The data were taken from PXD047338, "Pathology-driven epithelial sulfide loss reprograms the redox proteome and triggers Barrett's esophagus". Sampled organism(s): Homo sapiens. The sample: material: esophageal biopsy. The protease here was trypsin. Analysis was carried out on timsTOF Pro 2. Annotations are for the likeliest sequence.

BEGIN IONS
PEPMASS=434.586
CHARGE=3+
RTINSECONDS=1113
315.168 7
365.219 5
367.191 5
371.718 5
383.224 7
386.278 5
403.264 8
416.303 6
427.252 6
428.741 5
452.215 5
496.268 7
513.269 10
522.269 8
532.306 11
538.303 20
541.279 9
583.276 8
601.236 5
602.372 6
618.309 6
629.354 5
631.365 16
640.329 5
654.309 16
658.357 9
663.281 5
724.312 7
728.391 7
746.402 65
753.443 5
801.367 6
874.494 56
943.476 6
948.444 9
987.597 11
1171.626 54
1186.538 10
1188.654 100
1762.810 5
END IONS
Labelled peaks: 403.264 y3; 532.306 y4; 746.402 y6; 874.494 y7; 1188.654 y10; 315.168 b3; 728.391 y6-H2O; 428.741 y7-H2O²⁺; 1171.626 y10-NH3
Candidate peptides:
1) LNSIKDVEQKK (0.99)
Modified residues: none; Formula: C56H100N16O19; Monoisotopic mass: 1300.7351 Da; Explained intensity: 57%; Protein match: ATP-binding cassette sub-family E member 1 (ABCE1, P61221); Measured neutral mass: 1300.736 Da